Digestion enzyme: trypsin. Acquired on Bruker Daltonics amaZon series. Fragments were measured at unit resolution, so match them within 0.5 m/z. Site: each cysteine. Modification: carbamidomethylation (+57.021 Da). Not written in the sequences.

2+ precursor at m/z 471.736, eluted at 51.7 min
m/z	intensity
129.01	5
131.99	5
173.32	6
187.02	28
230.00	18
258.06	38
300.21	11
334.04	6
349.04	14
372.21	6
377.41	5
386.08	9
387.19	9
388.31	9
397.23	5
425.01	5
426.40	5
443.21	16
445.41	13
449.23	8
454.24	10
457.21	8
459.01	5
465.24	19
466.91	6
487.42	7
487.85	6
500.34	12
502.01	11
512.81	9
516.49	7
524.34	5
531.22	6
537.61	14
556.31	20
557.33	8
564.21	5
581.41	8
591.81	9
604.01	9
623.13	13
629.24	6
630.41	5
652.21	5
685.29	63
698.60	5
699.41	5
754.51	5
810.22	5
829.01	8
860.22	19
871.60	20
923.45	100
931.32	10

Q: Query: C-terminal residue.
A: Arginine, R.

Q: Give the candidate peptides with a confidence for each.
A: {"AWEIMHR": "good"}

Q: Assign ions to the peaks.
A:
  685.29 y5
  258.06 b2
  871.60 y6
  556.31 y4
  230.00 a2
  443.21 y3
  500.34 b4
  387.19 b3
  557.33 y4 isotope